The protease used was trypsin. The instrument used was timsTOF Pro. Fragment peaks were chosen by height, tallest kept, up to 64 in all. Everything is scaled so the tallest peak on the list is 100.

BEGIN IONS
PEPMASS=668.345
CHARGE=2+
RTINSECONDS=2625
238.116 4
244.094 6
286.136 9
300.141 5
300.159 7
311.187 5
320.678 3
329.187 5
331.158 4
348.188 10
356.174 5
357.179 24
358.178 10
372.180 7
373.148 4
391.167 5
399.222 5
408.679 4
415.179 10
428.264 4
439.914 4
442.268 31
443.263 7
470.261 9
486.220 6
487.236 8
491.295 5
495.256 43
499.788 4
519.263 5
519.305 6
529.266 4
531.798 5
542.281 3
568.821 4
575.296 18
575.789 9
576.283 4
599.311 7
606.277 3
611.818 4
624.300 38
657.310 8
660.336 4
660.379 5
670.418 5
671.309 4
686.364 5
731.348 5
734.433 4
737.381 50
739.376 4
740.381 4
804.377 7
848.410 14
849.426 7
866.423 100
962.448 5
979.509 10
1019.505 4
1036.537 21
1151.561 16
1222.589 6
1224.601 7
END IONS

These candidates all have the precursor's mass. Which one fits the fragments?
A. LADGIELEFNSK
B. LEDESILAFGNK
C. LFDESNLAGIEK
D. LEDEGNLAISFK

A

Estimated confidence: 99%
Fragment matches: 244.094 -> internal-ADG | 300.159 -> b3 | 331.158 -> y3-NH3 | 348.188 -> y3 | 357.179 -> b4 | 415.179 -> internal-DGIE | 442.268 -> a5 | 470.261 -> b5 | 495.256 -> y4 | 576.283 -> y10++ | 599.311 -> b6 | 624.300 -> y5 | 737.381 -> y6 | 848.410 -> y7-H2O | 866.423 -> y7 | 979.509 -> y8 | 1019.505 -> y9-NH3 | 1036.537 -> y9 | 1151.561 -> y10 | 1222.589 -> y11